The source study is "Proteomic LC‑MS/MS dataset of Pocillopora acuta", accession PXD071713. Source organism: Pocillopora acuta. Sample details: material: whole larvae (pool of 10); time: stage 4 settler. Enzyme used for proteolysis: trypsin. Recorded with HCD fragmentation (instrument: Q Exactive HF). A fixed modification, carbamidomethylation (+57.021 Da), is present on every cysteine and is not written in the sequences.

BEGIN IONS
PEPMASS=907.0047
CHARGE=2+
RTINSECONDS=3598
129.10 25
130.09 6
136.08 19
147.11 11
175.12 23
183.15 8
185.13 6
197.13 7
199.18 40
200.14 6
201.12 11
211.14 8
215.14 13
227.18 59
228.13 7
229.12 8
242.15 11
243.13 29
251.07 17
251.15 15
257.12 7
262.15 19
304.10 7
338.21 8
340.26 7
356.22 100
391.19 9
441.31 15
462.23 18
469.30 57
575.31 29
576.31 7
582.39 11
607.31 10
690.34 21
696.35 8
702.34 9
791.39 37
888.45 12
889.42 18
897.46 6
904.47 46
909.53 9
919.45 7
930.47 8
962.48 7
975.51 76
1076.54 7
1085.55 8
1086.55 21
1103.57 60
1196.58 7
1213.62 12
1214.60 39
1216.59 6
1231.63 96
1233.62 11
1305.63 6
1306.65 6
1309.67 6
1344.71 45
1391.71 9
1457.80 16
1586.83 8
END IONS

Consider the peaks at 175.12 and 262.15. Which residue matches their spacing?
A gap of 87.03 fits serine (S), residue mass 87.03.

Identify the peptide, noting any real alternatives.
LLELIQQALTDIAESR (confidence 99%)

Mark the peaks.
- 175.12: y1
- 262.15: y2
- 391.19: y3
- 462.23: y4
- 575.31: y5
- 690.34: y6
- 791.39: y7
- 904.47: y8
- 975.51: y9
- 1103.57: y10
- 1231.63: y11
- 1344.71: y12
- 1457.80: y13
- 1586.83: y14
- 227.18: b2
- 356.22: b3
- 469.30: b4
- 582.39: b5
- 1085.55: y10-H2O
- 1086.55: y10-NH3
- 1213.62: y11-H2O
- 1214.60: y11-NH3
- 607.31: y11-H2O^2
- 338.21: b3-H2O
- 199.18: a2
- 441.31: a4
- 185.13: internal AL
- 197.13: internal LT-H2O
- 201.12: internal DI-CO
- 215.14: internal LT
- 229.12: internal DI
- 242.15: internal IQ
- 243.13: internal LE
- 257.12: internal QQ

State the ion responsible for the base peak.
m/z 356.22 is labelled b3, which refers to the first 3 residues (LLE), charge 1+.

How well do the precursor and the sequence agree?
By calculation the m/z is 907.0069, which means an error of -2.4 ppm.

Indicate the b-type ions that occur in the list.
b2, b3, b4 and b5.